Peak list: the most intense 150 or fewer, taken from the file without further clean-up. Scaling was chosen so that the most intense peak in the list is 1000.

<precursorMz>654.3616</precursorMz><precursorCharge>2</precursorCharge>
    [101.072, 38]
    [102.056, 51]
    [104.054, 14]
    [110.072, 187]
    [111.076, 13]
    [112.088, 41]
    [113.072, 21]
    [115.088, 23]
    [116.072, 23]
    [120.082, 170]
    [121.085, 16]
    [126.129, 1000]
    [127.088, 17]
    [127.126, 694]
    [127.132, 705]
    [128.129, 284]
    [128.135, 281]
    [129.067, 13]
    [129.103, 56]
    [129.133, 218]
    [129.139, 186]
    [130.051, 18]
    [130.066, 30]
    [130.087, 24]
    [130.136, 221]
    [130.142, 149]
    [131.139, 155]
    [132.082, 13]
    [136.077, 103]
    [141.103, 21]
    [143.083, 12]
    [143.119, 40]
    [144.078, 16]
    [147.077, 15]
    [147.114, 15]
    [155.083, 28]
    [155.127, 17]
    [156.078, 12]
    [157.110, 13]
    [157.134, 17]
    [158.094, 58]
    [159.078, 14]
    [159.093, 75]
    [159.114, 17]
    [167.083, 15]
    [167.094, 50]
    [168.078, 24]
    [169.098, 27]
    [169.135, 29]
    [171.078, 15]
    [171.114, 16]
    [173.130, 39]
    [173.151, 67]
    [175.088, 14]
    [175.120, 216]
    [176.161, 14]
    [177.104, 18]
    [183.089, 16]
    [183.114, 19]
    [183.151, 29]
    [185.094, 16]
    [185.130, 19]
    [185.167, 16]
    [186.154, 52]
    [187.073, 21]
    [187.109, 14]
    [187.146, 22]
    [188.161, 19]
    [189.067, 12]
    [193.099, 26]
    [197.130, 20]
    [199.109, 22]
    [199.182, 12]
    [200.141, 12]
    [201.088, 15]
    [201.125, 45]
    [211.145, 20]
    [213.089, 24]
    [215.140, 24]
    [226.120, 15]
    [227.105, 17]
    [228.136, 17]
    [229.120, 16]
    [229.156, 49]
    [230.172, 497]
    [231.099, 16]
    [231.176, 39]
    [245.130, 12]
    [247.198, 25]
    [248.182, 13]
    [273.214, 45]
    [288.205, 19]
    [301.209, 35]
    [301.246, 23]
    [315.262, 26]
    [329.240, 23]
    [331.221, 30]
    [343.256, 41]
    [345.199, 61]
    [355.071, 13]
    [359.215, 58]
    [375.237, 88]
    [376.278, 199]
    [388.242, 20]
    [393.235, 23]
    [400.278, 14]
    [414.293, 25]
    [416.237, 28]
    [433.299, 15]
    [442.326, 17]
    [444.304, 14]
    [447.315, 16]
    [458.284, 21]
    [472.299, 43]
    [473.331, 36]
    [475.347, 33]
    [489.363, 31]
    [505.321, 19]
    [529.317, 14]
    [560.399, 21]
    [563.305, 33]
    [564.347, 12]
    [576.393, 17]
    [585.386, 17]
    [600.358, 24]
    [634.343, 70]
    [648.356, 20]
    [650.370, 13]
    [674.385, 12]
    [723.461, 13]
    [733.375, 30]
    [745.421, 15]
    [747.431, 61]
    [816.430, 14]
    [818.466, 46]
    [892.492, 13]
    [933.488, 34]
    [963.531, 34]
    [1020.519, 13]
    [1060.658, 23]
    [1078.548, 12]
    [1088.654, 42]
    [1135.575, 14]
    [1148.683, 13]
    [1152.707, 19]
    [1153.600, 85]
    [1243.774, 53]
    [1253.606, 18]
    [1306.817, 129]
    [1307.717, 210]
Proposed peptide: [+229.1629]-DAFALADSLR
Est. probability: 99%
Modifications: a TMT 6/10/11-plex tag on the N-terminus
Elemental formula: C55[13C]4H95N14[15N]O18
Theoretical neutral mass: 1306.7084 Da
Precursor error: +0.2 ppm
Bonds covered: 9 of 9
Species: Cupriavidus necator
Residues the ladder does not order: none
What each peak is:
175.120 y1 +R
288.205 y2 +L
375.237 y3 +S
674.385 y6 +LAD
745.421 y7 +A
892.492 y8 +F
963.531 y9 +A
345.199 b1 +[+229.1629]-D
416.237 b2 +A
563.305 b3 +F
634.343 b4 +A
747.431 b5 +L
818.466 b6 +A
933.488 b7 +D
1020.519 b8 +S
157.110 y1-H2O
158.094 y1-NH3
388.242 a2
1307.717 parent
112.088 imm R-NH3
120.082 imm F
230.172 cleaved tag
126.129 reporter
127.126 reporter
127.132 reporter
128.129 reporter
128.135 reporter
129.133 reporter
129.139 reporter
130.136 reporter
130.142 reporter
131.139 reporter
121.085 imm F iso1
231.176 cleaved tag iso1

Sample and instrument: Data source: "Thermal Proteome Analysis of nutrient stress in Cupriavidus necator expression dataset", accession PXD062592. Sample: Cupriavidus necator H16. Conditions of this sample: strain: H16; material: cells. Digestion of the proteins employed trypsin. Acquisition instrument: Q Exactive. Peaks come from MaxQuant's processed lists, in which most multiply charged fragments are given as 1+.